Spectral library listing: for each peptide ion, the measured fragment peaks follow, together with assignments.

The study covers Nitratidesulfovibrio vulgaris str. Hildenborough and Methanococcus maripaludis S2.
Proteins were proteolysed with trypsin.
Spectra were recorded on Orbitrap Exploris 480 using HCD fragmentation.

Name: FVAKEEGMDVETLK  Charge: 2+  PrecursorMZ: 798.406
1150.532 [100] <y10>
675.336 [94] <y12(2+)>
129.103 [78] <y1-H2O>
219.150 [59] <a2>
1021.490 [55] <y9>
892.444 [52] <y8>
639.817 [50] <y11(2+)>
200.140 [49] <internal AK>
1349.666 [48] <y12>
247.145 [47] <b2>
1278.627 [27] <y11>
704.372 [26]
147.113 [24] <y1>
589.357 [24] <y5>
361.245 [24] <y3>
120.081 [24] <immonium F>
1007.451 [21] <b9>
575.323 [20] <b5>
789.397 [20] <parent-H2O(2+)>
1132.525 [19] <y10-H2O>
724.868 [16] <y13(2+)>
490.287 [15] <y4>
260.197 [14] <y2>
318.182 [14] <b3>
1106.516 [11] <b10>
130.087 [10] <y1-NH3>
835.430 [10] <y7>
1235.558 [9] <b11>
484.326 [8]
989.427 [8]
557.310 [8] <b5-H2O>
1003.481 [8] <y9-H2O>
1336.610 [7] <b12>
666.327 [7] <y12-H2O(2+)>
1203.558 [7]
329.181 [7] <internal AKE>
1318.592 [6] <b12-H2O>
446.275 [6] <b4>
504.229 [6] <b9(2+)>
780.395 [6]
Match confidence: secure

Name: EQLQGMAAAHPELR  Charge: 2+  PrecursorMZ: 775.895
1052.534 [100] <y10>
514.300 [76] <y4>
864.472 [58] <y8>
1180.594 [50] <y11>
258.109 [45] <b2>
793.435 [44] <y7>
651.360 [35] <y5>
722.398 [32] <y6>
766.893 [27] <parent-H2O(2+)>
1293.677 [25] <y12>
240.099 [25] <b2-H2O>
995.513 [22] <y9>
647.342 [22] <y12(2+)>
353.183 [21] <b3-H2O>
538.264 [17] <b5-H2O>
288.204 [16] <y2>
1037.486 [14] <b10>
371.193 [13] <b3>
582.288 [12] <y11-NH3(2+)>
175.119 [11] <y1>
1163.568 [11] <y11-NH3>
242.151 [11] <internal QL>
758.371 [10]
590.800 [9] <y11(2+)>
129.066 [9]
753.807 [8]
540.216 [7]
147.077 [7]
325.189 [7]
370.211 [6] <internal QLQ>
526.772 [6] <y10(2+)>
1009.492 [6] <a10>
581.796 [6] <y11-H2O(2+)>
835.482 [6]
539.255 [5]
652.375 [5]
738.786 [5]
740.343 [5] <b7-H2O>
723.419 [5]
669.307 [5] <b6-H2O>
Match confidence: secure

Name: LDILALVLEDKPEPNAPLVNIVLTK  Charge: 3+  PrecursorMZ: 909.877
995.569 [100] <y18(2+)>
526.326 [97] <b5>
342.204 [96] <b3>
996.633 [95]
413.241 [86] <internal DILA>
1045.110 [71] <y19(2+)>
1504.881 [66] <y14>
1101.652 [63] <y20(2+)>
1137.170 [58] <y21(2+)>
639.412 [49] <b6>
1278.781 [48] <y12>
939.028 [45] <y17(2+)>
129.103 [37] <y1-H2O>
997.654 [36]
625.396 [35]
738.480 [33] <b7>
1194.207 [30] <y22(2+)+i>
639.896 [30] <y12(2+)>
229.119 [30] <b2>
298.214 [28] <internal ILA>
874.507 [28] <y16(2+)>
361.246 [27] <y3>
455.289 [27] <b4>
816.991 [26] <y15(2+)>
498.829 [26] <y9(2+)>
498.331 [23] <a5>
248.162 [23] <y2>
687.445 [22] <y6>
460.316 [21] <y4>
244.131 [21] <internal DK>
1193.707 [18] <y22(2+)>
185.129 [17] <internal LA>
1067.691 [16] <y10>
786.529 [16]
213.161 [15] <internal LV>
397.284 [15] <internal LALV>
283.142 [15] <internal PNA>
212.104 [14] <internal PN>
712.354 [14]
300.157 [14]
Match confidence: secure

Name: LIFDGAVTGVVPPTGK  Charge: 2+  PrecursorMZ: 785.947
499.290 [100] <y5>
129.103 [54] <y1-H2O>
899.888 [32]
199.181 [28] <a2>
136.076 [27]
855.498 [25] <y9>
120.081 [22] <immonium F>
899.393 [21]
227.177 [18] <b2>
110.072 [15]
954.577 [15] <y10>
754.451 [13] <y8>
235.146 [12]
598.361 [12] <y6>
169.134 [10] <internal VP-CO>
725.369 [9]
1227.615 [9]
1344.736 [9] <y14>
175.120 [9]
769.353 [8]
1082.626 [7] <y12>
801.832 [7]
260.144 [7]
147.113 [7] <y1>
229.095 [7]
373.229 [7]
1197.659 [7] <y13>
197.129 [7] <internal VP>
614.313 [7]
801.318 [6]
155.082 [6]
671.384 [6]
777.387 [6]
440.217 [6]
890.888 [6]
444.267 [6]
341.222 [6]
504.248 [6]
753.374 [6]
481.282 [6] <y5-H2O>
Match confidence: secure

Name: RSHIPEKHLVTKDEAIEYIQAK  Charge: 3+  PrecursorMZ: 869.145
599.348 [100] <b10(2+)>
863.478 [86] <parent-NH3(3+)>
549.813 [81] <b9(2+)>
494.285 [70] <b4>
713.919 [59] <b12(2+)>
1074.078 [57] <b18(2+)>
1130.621 [55] <b19(2+)>
1179.592 [54] <y10>
848.475 [50] <b7>
484.266 [49] <b8-H2O(2+)>
1408.737 [48] <y12>
993.038 [44]
1195.149 [41]
720.382 [37] <b6>
346.209 [36] <y3>
863.155 [35]
218.151 [33] <y2>
649.875 [32] <b11(2+)>
771.432 [32] <b13(2+)>
928.017 [31] <b16(2+)>
992.546 [31] <b17(2+)>
871.472 [28] <b15(2+)>
129.102 [28] <y1-H2O>
1230.662 [26]
716.377 [26]
1507.811 [26] <y13>
835.957 [25] <b14(2+)>
879.478 [24] <y15(2+)>
622.355 [23] <y5>
810.947 [23] <y14(2+)>
704.411 [23] <internal PEKHLV>
329.184 [22] <y3-NH3>
751.401 [22] <y6>
1307.684 [22] <y11>
535.816 [21]
640.864 [21] <b11-H2O(2+)>
860.946 [20]
1064.566 [20] <y9>
935.531 [20] <y8>
1194.636 [19] <b20(2+)>
Match confidence: secure